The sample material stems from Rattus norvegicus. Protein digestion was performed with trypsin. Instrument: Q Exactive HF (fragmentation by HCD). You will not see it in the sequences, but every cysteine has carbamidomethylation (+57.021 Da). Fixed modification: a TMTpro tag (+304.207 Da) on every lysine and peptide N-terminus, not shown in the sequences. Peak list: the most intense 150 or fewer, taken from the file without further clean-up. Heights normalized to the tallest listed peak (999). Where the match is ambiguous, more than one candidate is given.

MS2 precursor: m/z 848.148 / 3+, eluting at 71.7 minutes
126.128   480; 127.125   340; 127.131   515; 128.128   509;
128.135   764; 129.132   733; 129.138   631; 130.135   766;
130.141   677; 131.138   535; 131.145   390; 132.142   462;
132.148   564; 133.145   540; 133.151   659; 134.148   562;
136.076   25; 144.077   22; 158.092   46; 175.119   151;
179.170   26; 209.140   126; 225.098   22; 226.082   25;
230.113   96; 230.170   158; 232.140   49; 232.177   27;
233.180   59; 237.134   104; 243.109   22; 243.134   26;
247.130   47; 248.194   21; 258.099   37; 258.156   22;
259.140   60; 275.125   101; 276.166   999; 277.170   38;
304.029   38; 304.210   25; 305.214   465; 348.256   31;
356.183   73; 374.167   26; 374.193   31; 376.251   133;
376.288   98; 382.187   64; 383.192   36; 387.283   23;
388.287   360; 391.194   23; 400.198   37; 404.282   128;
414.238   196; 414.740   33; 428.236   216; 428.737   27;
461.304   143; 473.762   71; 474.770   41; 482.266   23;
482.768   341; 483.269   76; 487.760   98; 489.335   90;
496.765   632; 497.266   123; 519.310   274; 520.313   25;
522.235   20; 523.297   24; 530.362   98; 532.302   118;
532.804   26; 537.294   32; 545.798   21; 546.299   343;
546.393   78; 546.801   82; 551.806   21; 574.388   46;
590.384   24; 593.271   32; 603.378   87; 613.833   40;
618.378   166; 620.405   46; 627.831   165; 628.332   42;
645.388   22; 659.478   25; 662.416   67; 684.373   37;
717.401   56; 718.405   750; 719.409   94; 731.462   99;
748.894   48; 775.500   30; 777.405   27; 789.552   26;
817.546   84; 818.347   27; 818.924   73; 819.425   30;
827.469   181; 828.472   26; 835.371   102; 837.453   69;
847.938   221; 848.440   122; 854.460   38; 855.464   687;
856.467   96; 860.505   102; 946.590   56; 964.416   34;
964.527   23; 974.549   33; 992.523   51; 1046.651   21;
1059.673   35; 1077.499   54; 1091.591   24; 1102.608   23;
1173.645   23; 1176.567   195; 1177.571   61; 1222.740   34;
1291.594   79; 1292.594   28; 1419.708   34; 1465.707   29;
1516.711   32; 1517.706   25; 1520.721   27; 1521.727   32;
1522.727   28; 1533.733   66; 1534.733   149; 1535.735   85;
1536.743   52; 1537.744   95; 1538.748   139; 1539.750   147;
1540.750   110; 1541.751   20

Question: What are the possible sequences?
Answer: ALNDHHVYLEGTLLKPN, probability 99%

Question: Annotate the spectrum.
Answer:
mz,ion
126.128,reporter
127.125,reporter
127.131,reporter
128.128,reporter
128.135,reporter
129.132,reporter
129.138,reporter
130.135,reporter
130.141,reporter
131.138,reporter
131.145,reporter
132.142,reporter
132.148,reporter
133.145,reporter
133.151,reporter
134.148,reporter
136.076,Y immonium
230.113,y2
305.214,whole tag
348.256,a1
374.193,HHV internal
376.251,b1
400.198,HVY internal
428.236,b5 2+
428.737,b5 2+ isotope
487.760,b6-H2O 2+
489.335,b2
496.765,b6 2+
497.266,b6 2+ isotope
537.294,b7-H2O 2+
546.299,b7 2+
546.801,b7 2+ isotope
603.378,b3
627.831,b8 2+
628.332,b8 2+ isotope
645.388,y3-NH3
659.478,LLK internal
662.416,y3
684.373,b9 2+
718.405,b4
719.409,b4 isotope
748.894,b10 2+
775.500,y4
777.405,b11 2+
818.924,b12-H2O 2+
819.425,b12-H2O 2+ isotope
827.469,a5
828.472,a5 isotope
837.453,b5-H2O
855.464,b5
856.467,b5 isotope
964.527,a6
992.523,b6
1046.651,y7
1091.591,b7

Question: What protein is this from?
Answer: Fructose-bisphosphate aldolase B (Aldob, P00884), residues 216 to 232.